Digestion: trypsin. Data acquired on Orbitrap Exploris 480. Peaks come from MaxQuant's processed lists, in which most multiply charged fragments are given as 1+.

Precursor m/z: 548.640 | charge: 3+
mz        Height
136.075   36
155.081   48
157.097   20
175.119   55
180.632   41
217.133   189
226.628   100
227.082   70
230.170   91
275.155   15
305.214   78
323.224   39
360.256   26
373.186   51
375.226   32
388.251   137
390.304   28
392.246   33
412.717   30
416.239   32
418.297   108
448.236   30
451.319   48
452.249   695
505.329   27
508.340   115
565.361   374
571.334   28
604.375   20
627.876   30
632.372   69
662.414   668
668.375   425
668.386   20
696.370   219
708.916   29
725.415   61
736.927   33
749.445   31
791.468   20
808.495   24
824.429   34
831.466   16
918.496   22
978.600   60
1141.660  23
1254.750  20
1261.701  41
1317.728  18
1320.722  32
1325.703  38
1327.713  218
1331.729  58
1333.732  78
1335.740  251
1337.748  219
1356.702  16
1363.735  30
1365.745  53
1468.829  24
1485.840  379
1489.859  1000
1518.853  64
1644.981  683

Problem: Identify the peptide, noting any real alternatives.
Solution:
1. (tmtpro)-M(ox)PFQASPGGK(tmtpro), very strong

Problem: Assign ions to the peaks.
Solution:
451.32	y1
508.34	y2
565.36	y3
662.41	y4
749.45	y5
375.23	y5^2+
452.25	b1
696.37	b3
824.43	b4
632.37	b3-CH4SO
831.47	b5-CH4SO
918.50	b6-CH4SO
668.38	a3
373.19	internal PFQ
305.21	intact tag